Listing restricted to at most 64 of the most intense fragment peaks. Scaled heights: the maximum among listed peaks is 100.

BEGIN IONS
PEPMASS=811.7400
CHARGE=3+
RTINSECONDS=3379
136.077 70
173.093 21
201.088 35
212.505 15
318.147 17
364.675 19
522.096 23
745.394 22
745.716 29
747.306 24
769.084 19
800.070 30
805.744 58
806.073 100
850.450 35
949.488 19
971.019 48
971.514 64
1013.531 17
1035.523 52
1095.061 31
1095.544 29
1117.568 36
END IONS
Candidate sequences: unknown
Observed mass: 2432.198 Da

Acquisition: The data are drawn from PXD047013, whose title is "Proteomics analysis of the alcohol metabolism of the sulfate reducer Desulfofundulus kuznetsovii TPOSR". Derived from Desulfofundulus sp. TPOSR. Cell pellets sonicated in Tris-HCl, reduced (DTT), denatured (urea), alkylated (acrylamide), protein aggregation capture on magnetic beads, trypsin digestion, C8 cleanup; nanoLC C18 50 min gradient, Orbitrap Exploris 480 MS/MS, label-free quantification. Sample details: strain: TPOSR (DSM 110707); genome: GCF_011393055.1; material: cells; treatment: lactate (20 mM) as electron donor; time: mid-exponential phase. Protein cleavage by trypsin. Instrument = Orbitrap Exploris 480; fragmentation = HCD.